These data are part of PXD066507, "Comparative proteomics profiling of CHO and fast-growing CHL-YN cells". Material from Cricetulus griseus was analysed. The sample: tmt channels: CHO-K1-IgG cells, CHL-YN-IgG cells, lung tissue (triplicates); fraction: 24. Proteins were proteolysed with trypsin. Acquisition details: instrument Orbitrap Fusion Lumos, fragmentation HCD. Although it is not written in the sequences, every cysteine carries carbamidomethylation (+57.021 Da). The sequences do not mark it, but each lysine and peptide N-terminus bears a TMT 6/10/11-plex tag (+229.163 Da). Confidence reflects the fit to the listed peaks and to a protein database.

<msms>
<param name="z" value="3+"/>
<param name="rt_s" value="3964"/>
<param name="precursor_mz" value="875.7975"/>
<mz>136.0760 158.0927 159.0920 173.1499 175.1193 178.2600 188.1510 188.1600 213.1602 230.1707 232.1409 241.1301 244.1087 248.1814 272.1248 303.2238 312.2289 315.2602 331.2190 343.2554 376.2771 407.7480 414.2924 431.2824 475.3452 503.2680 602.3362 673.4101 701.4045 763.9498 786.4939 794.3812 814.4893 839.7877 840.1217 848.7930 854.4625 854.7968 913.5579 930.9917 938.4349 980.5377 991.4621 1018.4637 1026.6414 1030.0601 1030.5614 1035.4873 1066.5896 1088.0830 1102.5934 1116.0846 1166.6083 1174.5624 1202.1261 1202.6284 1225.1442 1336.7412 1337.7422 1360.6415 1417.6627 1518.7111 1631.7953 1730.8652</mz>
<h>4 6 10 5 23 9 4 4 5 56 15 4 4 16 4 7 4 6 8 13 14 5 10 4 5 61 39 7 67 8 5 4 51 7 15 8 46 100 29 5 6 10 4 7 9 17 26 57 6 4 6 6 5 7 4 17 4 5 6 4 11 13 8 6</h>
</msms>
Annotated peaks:
ion	m/z
y1+ +R	175.1193
b1+ +T	331.2190
b3+ +GD	503.2680
b4+ +V	602.3362
b5+ +V	701.4045
b6+ +I	814.4893
b7+ +V	913.5579
b8+ +L	1026.6414
b12++	763.9498
y1-NH3+	158.0927
y7-CH4SO+	794.3812
y9-CH4SO+	938.4349
y10-CH4SO+	1035.4873
a1+	303.2238
a5+	673.4101
a6+	786.4939
prec-CH4SO+++	854.4625
GDV internal	272.1248
VVI internal	312.2289
immonium Y	136.0760
immonium W	159.0920
whole tag	230.1707
prec-CH4SO+++ iso1	854.7968
Match: TGDVVIVLTGWRPGSGYTNTM[Oxidation]R 90%
Chemical formula: C112[13C]4H186N31[15N]O35S | Calculated mass: 2624.3584 Da | Precursor mass error: +4.7 ppm | Matched intensity: 64% | Bond coverage: 9 of 21 | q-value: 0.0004 | Order taken from the database: G2-D3, T9-R12, P13-M21